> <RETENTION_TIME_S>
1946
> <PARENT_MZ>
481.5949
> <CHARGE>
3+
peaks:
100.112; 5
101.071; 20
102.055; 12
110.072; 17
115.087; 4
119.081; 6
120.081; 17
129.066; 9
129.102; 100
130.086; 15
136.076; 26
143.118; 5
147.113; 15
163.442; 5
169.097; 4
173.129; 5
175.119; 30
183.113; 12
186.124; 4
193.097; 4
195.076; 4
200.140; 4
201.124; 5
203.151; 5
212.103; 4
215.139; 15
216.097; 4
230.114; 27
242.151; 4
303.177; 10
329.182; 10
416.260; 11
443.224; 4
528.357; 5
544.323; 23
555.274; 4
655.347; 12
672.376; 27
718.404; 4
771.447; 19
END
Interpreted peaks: Imm-Q 101.07, y1 175.12, b2-H2O 212.10, b2 230.11, y2 303.18, b3 329.18, y3 416.26, b4 443.22, y4 544.32, y5-NH3 655.35, y5 672.38, y6 771.45
Leading candidate: TQVNTQVQQLQR (0.99)
PTMs: none | Elemental formula: C59H103N21O21 | Calculated mass: 1441.7637 Da | Precursor mass error: -0.6 ppm | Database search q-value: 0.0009

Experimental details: Species sampled: Sus scrofa domesticus. Sample details: strain: primary endometrial cells; material: extracellular vesicles from cell culture medium; medium: DMEM without fetal bovine serum. The digestion used trypsin. The experiment used Q Exactive as its mass spectrometer.